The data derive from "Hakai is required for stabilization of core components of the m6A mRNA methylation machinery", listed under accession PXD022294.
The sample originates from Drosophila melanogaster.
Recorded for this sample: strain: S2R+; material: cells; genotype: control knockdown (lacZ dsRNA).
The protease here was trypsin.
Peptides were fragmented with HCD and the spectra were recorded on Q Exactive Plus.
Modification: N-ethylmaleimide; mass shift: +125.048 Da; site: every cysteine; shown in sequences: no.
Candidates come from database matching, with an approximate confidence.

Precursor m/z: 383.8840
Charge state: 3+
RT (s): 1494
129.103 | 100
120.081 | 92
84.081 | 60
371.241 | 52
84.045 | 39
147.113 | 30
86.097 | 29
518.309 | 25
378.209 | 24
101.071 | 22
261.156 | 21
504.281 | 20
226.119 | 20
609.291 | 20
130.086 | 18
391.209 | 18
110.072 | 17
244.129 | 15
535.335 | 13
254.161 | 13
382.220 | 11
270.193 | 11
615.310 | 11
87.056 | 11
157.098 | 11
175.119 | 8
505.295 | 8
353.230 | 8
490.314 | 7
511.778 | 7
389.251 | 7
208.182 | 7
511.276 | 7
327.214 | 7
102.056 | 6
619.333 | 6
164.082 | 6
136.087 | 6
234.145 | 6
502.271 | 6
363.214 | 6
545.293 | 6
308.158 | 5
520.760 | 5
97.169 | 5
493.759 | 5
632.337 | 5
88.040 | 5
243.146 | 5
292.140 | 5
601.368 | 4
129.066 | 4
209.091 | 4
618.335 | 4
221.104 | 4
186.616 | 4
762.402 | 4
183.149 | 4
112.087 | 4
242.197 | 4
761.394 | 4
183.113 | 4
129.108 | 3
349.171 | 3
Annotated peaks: 84.045 immonium Q-NH3; 84.081 immonium K-NH3; 86.097 immonium L/I; 87.056 immonium N; 88.040 immonium D; 101.071 immonium Q; 112.087 immonium R-NH3; 120.081 immonium F; 129.103 y1-H2O; 130.086 y1-NH3; 147.113 y1; 186.616 y3-NH3++; 242.197 a2; 243.146 y2-H2O; 244.129 y2-NH3; 261.156 y2; 270.193 b2; 308.158 y5-NH3++; 353.230 b3-H2O; 371.241 b3; 378.209 p-NH3+++; 389.251 y3; 490.314 a4; 493.759 b8-NH3++; 502.271 b8++; 504.281 y4; 518.309 b4; 615.310 y5-NH3; 632.337 y5; 761.394 b6
First choice: RLTFQDKNK (secure)
PTMs: none; Calculated monoisotopic mass: 1148.6302 Da; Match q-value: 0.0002; Precursor neutral mass: 1148.630 Da; Residues the ladder does not order: R1-L2